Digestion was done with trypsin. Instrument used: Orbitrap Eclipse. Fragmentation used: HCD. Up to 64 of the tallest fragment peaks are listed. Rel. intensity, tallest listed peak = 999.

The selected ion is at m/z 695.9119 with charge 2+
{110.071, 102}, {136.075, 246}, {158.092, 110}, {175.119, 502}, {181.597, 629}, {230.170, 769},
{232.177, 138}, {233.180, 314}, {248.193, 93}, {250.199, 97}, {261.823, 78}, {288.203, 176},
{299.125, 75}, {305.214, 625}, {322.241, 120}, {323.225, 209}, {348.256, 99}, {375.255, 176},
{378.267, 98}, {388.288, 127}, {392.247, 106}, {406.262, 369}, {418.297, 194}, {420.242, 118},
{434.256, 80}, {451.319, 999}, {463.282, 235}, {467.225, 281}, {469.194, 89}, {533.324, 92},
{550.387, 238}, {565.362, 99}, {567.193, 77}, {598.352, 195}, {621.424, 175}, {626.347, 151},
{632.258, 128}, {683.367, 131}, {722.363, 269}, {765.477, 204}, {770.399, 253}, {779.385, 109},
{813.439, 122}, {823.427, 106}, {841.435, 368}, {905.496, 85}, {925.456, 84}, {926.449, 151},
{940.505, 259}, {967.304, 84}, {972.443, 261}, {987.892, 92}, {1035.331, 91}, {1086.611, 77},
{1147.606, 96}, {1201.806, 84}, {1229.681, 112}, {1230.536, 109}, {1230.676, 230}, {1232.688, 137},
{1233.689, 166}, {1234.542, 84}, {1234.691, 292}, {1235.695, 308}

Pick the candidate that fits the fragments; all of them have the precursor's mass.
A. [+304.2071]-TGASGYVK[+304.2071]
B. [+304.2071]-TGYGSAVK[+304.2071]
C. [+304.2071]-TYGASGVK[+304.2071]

[+304.2071]-TGYGSAVK[+304.2071], labeled B. In terms of matched b and y ions, the counts are 6 for A, 11 for B and 7 for C.

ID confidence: 0.99
Marked peaks: 451.319 -> y1, 305.214 -> whole tag, 406.262 -> b1, 841.435 -> b6, 940.505 -> b7, 770.399 -> b5, 136.075 -> imm Y, 550.387 -> y2, 463.282 -> b2, 765.477 -> y5, 598.352 -> a3, 621.424 -> y3, 626.347 -> b3, 683.367 -> b4, 813.439 -> a6, 823.427 -> b6-H2O, 378.267 -> a1